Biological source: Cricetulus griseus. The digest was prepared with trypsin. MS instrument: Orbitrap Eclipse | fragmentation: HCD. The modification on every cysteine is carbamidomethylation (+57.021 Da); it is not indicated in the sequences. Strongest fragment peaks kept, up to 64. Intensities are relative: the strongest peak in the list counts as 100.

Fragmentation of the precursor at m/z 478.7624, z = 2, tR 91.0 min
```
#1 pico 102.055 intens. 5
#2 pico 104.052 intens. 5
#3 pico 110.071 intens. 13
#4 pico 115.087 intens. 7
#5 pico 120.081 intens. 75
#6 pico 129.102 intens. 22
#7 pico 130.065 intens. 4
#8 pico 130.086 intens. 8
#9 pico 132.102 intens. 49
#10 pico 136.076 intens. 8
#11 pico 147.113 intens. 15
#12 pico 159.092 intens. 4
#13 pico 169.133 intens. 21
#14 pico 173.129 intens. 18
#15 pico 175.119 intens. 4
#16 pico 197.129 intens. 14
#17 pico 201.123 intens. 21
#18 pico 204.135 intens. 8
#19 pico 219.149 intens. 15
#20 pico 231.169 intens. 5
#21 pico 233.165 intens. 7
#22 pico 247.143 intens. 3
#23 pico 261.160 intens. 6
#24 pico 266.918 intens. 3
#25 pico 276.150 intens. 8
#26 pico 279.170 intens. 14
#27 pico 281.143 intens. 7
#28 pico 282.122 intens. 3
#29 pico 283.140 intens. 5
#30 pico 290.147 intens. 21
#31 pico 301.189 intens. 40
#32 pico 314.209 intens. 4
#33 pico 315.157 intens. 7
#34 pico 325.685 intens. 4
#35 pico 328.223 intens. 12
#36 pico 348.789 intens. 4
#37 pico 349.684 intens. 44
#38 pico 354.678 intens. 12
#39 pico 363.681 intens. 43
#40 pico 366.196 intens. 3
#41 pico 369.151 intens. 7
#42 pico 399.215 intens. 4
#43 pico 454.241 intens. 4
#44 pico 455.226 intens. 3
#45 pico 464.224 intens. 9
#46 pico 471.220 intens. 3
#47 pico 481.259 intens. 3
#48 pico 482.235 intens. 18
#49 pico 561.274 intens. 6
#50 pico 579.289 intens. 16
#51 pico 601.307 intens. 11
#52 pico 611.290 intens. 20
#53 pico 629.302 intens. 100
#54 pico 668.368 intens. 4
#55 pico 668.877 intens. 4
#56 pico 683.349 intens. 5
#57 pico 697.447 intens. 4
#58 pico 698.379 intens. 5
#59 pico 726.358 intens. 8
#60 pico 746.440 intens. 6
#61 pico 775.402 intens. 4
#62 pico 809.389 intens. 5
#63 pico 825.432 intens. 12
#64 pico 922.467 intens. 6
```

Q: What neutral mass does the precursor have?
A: That works out to 955.510 Da: (m/z − 1.00728) × 2.

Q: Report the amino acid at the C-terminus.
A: That is leucine or isoleucine (L/I).

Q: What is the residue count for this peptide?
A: A total of 9 residues.

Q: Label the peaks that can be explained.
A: 132.102 [y1] | 231.169 [y2] | 328.223 [y3] | 282.122 [b3] | 369.151 [b4] | 482.235 [b5] | 629.302 [b6] | 315.157 [b6++] | 726.358 [b7] | 363.681 [b7++] | 825.432 [b8] | 464.224 [b5-H2O] | 611.290 [b6-H2O] | 354.678 [b7-H2O++] | 454.241 [a5] | 601.307 [a6] | 169.133 [internal PV-CO] | 173.129 [internal SL-CO] | 197.129 [internal PV] | 201.123 [internal SL] | 233.165 [internal LF-CO] | 261.160 [internal LF] | 110.071 [immonium H] | 120.081 [immonium F]

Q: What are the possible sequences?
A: {"SGHSLFPVL": "99%"}

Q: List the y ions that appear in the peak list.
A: y1, y2 and y3.

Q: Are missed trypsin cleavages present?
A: None.